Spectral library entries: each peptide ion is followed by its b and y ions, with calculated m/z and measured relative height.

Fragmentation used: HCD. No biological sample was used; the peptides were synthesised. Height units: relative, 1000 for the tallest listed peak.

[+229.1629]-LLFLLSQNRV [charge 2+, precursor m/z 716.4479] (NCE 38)
274.187  40 y2
343.254  1000 b1
388.230  50 y3
456.338  650 b2
516.289  50 y4
603.321  140 y5
603.407  600 b3
657.908  210 b9++
829.575  250 b5
916.607  130 b6
976.557  400 y8
1044.666  30 b7
1089.641  460 y9
1158.708  40 b8

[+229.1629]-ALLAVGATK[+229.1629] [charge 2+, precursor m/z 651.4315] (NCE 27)
301.207  400 b1
376.276  200 y1
414.291  520 b2
477.323  220 y2
527.375  720 b3
548.361  160 y3
598.413  720 b4
605.382  1000 y4
697.481  730 b5
704.450  530 y5
754.502  160 b6
775.488  530 y6
825.540  130 b7
888.572  300 y7
926.587  70 b8
1001.656  200 y8

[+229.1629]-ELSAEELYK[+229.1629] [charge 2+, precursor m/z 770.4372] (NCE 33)
359.213  1000 b1
376.276  840 y1
472.297  650 b2
539.339  630 y2
559.329  480 b3
630.366  310 b4
652.423  510 y3
759.409  570 b5
781.466  470 y4
888.451  980 b6
910.508  410 y5
981.545  400 y6
1001.535  710 b7
1068.578  770 y7
1164.599  450 b8
1181.661  570 y8

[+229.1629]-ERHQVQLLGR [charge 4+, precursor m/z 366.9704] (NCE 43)
173.116  20 y3++
175.119  590 y1
218.129  50 b3+++
229.658  10 y4++
232.140  1000 y2
258.161  300 b2++
260.815  70 b4+++
293.838  20 b5+++
326.690  770 b3++
345.224  810 y3
359.213  130 b1
390.719  960 b4++
440.254  170 b5++
458.309  230 y4
504.283  130 b6++
515.314  330 b2
586.367  30 y5
652.373  60 b3
780.431  50 b4
879.500  10 b5

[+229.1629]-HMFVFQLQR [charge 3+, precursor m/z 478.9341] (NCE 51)
175.119  200 y1
184.118  60 b1++
303.178  50 y2
367.229  1000 b1
416.262  60 y3
498.270  290 b2
544.320  40 y4
645.338  40 b3
691.389  40 y5

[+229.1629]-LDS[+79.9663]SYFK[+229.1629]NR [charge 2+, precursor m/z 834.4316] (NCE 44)
175.119  680 y1
289.162  160 y2
343.254  520 b1
458.281  1000 b2
646.420  100 y3
793.488  90 y4
1043.583  100 y6
1210.582  80 y7

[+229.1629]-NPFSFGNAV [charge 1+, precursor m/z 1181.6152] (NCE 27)
344.213  1000 b1
441.266  110 b2
507.256  30 y5
588.334  590 b3
594.288  50 y6
675.366  650 b4
822.435  650 b5
838.409  910 y8
879.456  310 b6
993.499  610 b7
1064.536  680 b8

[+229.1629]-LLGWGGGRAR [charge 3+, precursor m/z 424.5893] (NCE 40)
175.119  420 y1
201.632  10 y3++
246.156  210 y2
258.654  60 y5++
287.164  110 y6++
343.254  1000 b1
380.204  110 y7++
402.257  20 y3
408.715  210 y8++
456.338  520 b2
459.279  20 y4
465.257  270 y9++
513.360  730 b3
513.806  30 b8++
516.300  60 y5
573.322  260 y6
699.439  10 b4
759.401  50 y7
816.422  180 y8
929.506  70 y9